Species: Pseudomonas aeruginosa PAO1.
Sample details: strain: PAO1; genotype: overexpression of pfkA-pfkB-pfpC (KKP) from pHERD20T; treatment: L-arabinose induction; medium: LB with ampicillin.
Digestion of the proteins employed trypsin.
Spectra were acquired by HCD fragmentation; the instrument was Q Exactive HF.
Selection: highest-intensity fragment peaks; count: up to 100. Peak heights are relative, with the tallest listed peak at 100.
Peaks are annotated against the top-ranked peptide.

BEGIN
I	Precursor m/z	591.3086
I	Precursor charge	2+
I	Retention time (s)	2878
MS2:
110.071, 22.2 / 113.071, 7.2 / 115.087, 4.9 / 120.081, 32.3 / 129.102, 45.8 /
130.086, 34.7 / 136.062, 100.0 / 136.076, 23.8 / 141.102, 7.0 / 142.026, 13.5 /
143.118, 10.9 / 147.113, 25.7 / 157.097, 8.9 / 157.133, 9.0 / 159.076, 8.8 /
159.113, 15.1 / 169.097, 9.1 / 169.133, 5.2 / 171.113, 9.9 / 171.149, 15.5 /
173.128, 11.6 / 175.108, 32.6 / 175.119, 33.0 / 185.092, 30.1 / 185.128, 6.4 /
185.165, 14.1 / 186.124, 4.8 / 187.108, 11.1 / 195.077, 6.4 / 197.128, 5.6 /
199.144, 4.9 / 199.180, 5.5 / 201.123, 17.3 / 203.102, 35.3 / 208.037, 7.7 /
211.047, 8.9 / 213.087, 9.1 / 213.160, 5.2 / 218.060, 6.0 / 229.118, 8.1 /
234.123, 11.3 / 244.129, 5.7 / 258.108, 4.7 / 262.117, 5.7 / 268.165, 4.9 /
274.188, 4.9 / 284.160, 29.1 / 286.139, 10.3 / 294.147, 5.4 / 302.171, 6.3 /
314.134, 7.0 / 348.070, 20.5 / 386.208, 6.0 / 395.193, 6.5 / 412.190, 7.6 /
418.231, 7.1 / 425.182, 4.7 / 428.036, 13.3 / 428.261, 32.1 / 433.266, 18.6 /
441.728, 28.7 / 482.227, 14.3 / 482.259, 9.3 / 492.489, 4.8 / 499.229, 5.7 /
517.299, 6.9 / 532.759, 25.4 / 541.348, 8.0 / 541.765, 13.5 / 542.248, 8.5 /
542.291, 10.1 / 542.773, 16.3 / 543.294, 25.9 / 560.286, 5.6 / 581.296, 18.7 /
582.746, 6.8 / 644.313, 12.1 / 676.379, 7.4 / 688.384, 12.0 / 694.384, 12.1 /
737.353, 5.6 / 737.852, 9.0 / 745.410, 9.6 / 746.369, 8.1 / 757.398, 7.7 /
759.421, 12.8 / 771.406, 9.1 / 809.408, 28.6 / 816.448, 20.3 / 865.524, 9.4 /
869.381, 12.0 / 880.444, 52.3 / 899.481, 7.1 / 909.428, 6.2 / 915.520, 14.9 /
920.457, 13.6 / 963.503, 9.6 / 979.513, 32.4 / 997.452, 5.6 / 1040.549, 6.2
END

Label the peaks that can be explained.
ion	m/z
y1 +K	147.113
y2 +M(+15.99)	294.147
y3 +T	395.193
y4 +S	482.227
y5 +V	581.296
y6 +I	694.384
y7 +D	809.408
y8 +A	880.444
y9 +V	979.513
b2 +TT	203.102
b3 +V	302.171
y1-H2O	129.102
y1-NH3	130.086
y4-CH4SO	418.231
y5-CH4SO	517.299
y7-CH4SO	745.410
y8-CH4SO	816.448
y9-CH4SO	915.520
b2-H2O	185.092
b3-H2O	284.160
a2	175.108
internal VAD	286.139

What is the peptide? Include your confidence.
TTVADIVSTM(+15.99)K
Match confidence: almost certain

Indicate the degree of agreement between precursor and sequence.
By calculation the m/z is 591.3077, which means an error of +1.4 ppm.

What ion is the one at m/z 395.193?
The ion observed at m/z 395.193 is y3. It represents the last 3 residues (TMK), charge 1+.